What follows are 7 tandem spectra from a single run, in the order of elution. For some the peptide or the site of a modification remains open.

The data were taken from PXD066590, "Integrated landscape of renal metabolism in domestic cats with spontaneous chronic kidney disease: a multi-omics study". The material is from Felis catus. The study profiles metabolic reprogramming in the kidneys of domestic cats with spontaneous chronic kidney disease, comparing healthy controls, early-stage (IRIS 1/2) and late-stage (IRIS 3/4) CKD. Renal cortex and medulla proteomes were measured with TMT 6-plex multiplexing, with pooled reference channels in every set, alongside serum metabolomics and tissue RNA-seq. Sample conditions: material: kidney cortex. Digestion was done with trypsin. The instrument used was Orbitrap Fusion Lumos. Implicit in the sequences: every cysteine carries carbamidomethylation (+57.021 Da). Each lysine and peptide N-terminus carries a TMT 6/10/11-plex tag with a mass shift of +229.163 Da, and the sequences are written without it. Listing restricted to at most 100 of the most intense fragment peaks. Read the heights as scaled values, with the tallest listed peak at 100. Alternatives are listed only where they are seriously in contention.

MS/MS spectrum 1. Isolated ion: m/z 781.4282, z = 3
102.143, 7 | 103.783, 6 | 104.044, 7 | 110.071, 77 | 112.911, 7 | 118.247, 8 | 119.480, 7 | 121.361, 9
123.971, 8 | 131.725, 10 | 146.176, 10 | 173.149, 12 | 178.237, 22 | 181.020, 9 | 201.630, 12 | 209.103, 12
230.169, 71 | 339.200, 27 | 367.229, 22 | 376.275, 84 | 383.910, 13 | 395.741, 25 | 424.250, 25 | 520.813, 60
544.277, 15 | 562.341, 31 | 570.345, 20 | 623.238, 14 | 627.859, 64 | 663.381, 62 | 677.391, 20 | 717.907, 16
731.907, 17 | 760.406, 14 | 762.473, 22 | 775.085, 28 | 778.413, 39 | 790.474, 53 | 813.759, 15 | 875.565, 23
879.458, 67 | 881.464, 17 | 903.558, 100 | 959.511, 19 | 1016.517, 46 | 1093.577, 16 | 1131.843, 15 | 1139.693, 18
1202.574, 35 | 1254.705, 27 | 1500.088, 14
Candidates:
- HGPVGLLHVDAHTDTADK isolated at M+1 99%
Mods: only the fixed ones | Elemental formula: C97[13C]8H167N27[15N]2O31 | Cleavages seen: 14 of 17
Fragment annotation:
- H immonium, 110.071
- internal AH, 209.103
- intact tag, 230.169
- b(5) 2+, 339.200
- b(1), 367.229
- y(1), 376.275
- b(6) 2+, 395.741
- b(2), 424.250
- b(8) 2+, 520.813
- y(8) 2+, 544.277
- y(3), 562.341
- b(9) 2+, 570.345
- b(10) 2+, 627.859
- y(4), 663.381
- b(5), 677.391
- b(12) 2+, 731.907
- y(5)-H2O, 760.406
- p-H2O 3+, 775.085
- y(5), 778.413
- b(6), 790.474
- a(7), 875.565
- y(6), 879.458
- b(15)-H2O 2+, 881.464
- b(7), 903.558
- y(16) 2+, 959.511
- y(7), 1016.517
- b(9), 1139.693
- y(9), 1202.574
- b(10), 1254.705

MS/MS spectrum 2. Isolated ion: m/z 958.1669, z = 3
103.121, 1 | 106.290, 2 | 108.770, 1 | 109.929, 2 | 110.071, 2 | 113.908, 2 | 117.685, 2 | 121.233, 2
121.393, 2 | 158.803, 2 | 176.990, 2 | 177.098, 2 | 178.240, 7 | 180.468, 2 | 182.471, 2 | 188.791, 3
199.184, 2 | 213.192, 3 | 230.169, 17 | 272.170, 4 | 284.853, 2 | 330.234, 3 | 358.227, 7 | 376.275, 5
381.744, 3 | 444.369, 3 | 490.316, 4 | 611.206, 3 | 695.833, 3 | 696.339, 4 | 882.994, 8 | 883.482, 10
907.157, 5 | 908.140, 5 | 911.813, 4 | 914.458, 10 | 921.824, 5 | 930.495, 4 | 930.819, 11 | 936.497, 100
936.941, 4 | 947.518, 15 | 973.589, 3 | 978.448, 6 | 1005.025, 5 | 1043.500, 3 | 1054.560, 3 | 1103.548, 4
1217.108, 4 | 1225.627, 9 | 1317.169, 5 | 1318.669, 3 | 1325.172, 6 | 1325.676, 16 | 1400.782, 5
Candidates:
- QMM(+15.99)QVDEHARPQTTLEQLNK isolated at M+1 50%
- QM(+15.99)MQVDEHARPQTTLEQLNK isolated at M+1 40%
Fragment annotation for the first candidate:
- H immonium, 110.071
- intact tag, 230.169
- a(1), 330.234
- b(1), 358.227
- y(1), 376.275
- y(2), 490.316
- y(13) 2+, 882.994
- b(6)-CH4SO, 914.458
- p-CH4SO 3+, 936.497
- y(14) 2+, 947.518
- y(6), 973.589
- b(6), 978.448
- y(15) 2+, 1005.025
- b(7)-CH4SO, 1043.500
- y(16) 2+, 1054.560
- y(10), 1400.782

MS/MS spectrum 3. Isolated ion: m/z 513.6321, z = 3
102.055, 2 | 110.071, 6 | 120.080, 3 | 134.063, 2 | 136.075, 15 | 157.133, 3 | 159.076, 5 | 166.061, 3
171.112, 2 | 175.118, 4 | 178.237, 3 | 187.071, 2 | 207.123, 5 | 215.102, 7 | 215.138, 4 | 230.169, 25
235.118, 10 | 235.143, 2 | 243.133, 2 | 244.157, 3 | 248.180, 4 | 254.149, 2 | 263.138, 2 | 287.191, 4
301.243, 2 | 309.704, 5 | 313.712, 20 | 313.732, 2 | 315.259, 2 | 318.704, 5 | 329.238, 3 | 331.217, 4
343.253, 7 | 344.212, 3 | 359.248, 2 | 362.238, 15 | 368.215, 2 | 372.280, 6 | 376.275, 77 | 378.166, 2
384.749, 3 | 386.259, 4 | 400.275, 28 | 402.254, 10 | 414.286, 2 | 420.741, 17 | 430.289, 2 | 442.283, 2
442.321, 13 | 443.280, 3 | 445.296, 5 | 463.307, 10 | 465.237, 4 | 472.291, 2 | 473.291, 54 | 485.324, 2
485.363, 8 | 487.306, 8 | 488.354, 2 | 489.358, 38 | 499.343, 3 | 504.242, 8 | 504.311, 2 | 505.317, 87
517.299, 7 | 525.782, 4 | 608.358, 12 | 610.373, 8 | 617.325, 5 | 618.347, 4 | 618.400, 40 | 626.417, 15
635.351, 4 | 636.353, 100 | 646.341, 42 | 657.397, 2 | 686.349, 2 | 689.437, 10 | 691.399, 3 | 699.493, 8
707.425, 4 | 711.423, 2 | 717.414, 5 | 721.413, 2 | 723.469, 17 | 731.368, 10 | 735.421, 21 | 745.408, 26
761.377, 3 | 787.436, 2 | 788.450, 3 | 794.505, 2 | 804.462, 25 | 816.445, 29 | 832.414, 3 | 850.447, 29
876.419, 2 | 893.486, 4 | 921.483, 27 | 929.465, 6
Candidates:
- TAAYVN(+0.98)AIEK 99%
Mods: deamidation on N6 | Elemental formula: C64[13C]8H117N13[15N]2O21 | Mass error: -0.8 ppm | Cleavages seen: 9 of 9
Fragment annotation:
- E immonium, 102.055
- Y immonium, 136.075
- internal N(+0.98)A-CO, 159.076
- internal N(+0.98)A, 187.071
- internal VN(+0.98), 215.102
- internal IE-CO, 215.138
- intact tag, 230.169
- internal YV-CO, 235.143
- internal IE, 243.133
- y(2)-H2O 2+, 244.157
- internal YV, 263.138
- y(3) 2+, 309.704
- b(1), 331.217
- y(1)-NH3, 359.248
- y(1), 376.275
- internal YVN(+0.98), 378.166
- b(2), 402.254
- a(3), 445.296
- b(3), 473.291
- y(2)-H2O, 487.306
- y(2), 505.317
- a(4), 608.358
- b(4)-H2O, 618.347
- y(3), 618.400
- b(4), 636.353
- y(4), 689.437
- a(5), 707.425
- b(5)-H2O, 717.414
- b(5), 735.421
- y(5)-NH3, 787.436
- y(5), 804.462
- b(6), 850.447
- a(7), 893.486
- b(7), 921.483

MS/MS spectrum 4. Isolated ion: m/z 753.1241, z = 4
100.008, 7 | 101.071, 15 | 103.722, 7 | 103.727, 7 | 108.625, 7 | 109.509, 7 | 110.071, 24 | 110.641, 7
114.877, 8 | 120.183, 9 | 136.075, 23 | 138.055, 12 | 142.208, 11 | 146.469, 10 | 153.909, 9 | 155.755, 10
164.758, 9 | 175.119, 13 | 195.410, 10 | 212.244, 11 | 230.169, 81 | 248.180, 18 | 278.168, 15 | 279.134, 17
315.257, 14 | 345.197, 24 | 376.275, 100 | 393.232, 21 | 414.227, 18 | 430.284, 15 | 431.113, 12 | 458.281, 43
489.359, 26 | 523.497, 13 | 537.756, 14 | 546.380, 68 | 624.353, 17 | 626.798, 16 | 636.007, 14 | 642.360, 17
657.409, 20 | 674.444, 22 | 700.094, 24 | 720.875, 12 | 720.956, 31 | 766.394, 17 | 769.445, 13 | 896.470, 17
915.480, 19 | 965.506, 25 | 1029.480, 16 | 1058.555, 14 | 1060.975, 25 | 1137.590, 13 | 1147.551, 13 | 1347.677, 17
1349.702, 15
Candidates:
- DLPSQGSYTLM(+15.99)QDHEGDVDQGLK isolated at M+2 90%
Mods: oxidation on M11 | Elemental formula: C122[13C]8H205N31[15N]2O46S | Cleavages seen: 7 of 22
Fragment annotation:
- Q immonium, 101.071
- H immonium, 110.071
- Y immonium, 136.075
- intact tag, 230.169
- b(1), 345.197
- y(1), 376.275
- a(2), 430.284
- b(2), 458.281
- y(2), 489.359
- y(3), 546.380
- b(4)-H2O, 624.353
- b(4), 642.360
- y(4)-NH3, 657.409
- y(4), 674.444
- b(7)-H2O, 896.470

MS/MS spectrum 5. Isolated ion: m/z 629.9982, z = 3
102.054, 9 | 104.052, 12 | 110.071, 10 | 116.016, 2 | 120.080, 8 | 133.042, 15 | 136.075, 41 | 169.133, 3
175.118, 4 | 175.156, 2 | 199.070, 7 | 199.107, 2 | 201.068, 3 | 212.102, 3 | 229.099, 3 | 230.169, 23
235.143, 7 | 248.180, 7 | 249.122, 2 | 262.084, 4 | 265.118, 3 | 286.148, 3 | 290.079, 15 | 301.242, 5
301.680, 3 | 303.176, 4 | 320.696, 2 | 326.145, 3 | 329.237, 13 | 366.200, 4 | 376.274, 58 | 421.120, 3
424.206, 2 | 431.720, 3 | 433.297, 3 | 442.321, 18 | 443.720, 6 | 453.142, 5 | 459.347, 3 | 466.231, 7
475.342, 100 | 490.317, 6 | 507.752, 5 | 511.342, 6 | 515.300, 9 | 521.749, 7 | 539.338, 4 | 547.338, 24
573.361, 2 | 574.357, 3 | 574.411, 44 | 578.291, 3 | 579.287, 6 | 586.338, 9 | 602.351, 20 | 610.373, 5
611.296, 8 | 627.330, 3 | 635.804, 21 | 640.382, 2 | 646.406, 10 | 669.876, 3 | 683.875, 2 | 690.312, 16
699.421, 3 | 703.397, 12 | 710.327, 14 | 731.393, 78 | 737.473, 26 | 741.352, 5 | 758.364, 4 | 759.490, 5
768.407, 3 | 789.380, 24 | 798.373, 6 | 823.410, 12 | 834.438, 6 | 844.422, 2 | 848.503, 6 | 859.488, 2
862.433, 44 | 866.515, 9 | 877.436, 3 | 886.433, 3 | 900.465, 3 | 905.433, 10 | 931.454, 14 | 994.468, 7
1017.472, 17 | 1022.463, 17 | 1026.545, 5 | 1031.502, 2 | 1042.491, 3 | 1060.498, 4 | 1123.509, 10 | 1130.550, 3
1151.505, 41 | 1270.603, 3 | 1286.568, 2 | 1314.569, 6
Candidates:
- VLCEMCEYVVK 99%
Mods: only the fixed ones | Elemental formula: C77[13C]8H140N16[15N]2O23S3 | Mass error: +0.9 ppm | Cleavages seen: 10 of 10
Fragment annotation:
- E immonium, 102.054
- M immonium, 104.052
- C(cam) immonium, 133.042
- Y immonium, 136.075
- intact tag, 230.169
- internal CE-CO, 262.084
- internal CE, 290.079
- a(1), 301.242
- b(1), 329.237
- y(1), 376.274
- internal CEM, 421.120
- b(2), 442.321
- internal CEY, 453.142
- y(2), 475.342
- a(3), 574.357
- y(3), 574.411
- b(3), 602.351
- a(4), 703.397
- b(4), 731.393
- y(4), 737.473
- a(5), 834.438
- b(5)-H2O, 844.422
- y(5)-H2O, 848.503
- b(5), 862.433
- y(5), 866.515
- a(6), 994.468
- b(6), 1022.463
- y(6), 1026.545
- a(7), 1123.509
- b(7), 1151.505
- a(8), 1286.568
- b(8), 1314.569

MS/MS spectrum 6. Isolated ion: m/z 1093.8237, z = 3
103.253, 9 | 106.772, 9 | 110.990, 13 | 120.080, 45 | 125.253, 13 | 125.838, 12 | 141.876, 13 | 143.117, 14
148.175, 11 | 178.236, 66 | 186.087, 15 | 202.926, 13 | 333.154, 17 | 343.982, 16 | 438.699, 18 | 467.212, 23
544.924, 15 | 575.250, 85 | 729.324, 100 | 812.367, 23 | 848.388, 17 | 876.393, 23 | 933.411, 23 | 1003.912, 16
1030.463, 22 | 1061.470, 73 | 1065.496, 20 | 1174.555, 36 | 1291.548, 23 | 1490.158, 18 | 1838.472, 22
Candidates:
- DDN(+0.98)PGFGQLVTPEADAMCTAFHENEQR 85%
Mods: deamidation on N3 | Elemental formula: C135[13C]4H208N37[15N]O50S2 | Mass error: +1.4 ppm | Cleavages seen: 10 of 26
Fragment annotation:
- F immonium, 120.080
- internal GQ, 186.087
- internal FGQ, 333.154
- b(3), 575.250
- b(5), 729.324
- y(6), 812.367
- b(6), 876.393
- b(7), 933.411
- y(17) 2+, 1003.912
- y(8), 1030.463
- b(8), 1061.470
- b(9), 1174.555
- y(10), 1291.548

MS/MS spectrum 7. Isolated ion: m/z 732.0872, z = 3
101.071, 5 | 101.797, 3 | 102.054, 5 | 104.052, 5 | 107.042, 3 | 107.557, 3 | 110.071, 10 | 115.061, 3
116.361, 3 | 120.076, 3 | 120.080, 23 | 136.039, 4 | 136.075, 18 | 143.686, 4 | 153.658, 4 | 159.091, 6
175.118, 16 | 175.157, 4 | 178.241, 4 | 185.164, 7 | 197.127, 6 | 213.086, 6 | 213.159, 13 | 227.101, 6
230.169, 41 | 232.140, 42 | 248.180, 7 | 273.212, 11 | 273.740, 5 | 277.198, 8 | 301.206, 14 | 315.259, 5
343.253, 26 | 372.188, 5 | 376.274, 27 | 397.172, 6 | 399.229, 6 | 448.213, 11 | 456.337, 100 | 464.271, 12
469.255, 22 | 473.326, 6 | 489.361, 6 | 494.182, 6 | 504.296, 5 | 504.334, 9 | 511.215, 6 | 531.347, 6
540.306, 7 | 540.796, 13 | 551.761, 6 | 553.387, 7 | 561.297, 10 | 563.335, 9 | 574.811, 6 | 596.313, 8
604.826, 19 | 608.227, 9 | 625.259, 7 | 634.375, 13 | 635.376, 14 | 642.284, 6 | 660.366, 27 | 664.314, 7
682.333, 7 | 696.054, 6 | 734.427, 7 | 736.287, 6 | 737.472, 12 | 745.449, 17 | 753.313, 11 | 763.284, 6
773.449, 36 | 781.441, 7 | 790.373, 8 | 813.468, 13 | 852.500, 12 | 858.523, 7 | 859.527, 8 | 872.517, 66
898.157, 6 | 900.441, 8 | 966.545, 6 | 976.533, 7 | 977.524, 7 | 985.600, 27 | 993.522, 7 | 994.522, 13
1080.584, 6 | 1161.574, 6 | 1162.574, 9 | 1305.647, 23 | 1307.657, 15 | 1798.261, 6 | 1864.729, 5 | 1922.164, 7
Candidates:
- LLPPSDNNQIVLVITDGR isolated at M+1 99%
Mods: only the fixed ones | Elemental formula: C94[13C]4H166N25[15N]O30 | Cleavages seen: 15 of 17
Fragment annotation:
- Q immonium, 101.071
- y(1), 175.118
- intact tag, 230.169
- y(2), 232.140
- a(1), 315.259
- b(1), 343.253
- internal PPSD, 397.172
- y(4), 448.213
- b(2), 456.337
- internal PPSDN, 511.215
- b(3), 553.387
- y(5), 561.297
- internal PPSDNN, 625.259
- y(6), 660.366
- b(5), 737.472
- y(7), 773.449
- b(6), 852.500
- y(8), 872.517
- b(7), 966.545
- y(9), 985.600
- b(8), 1080.584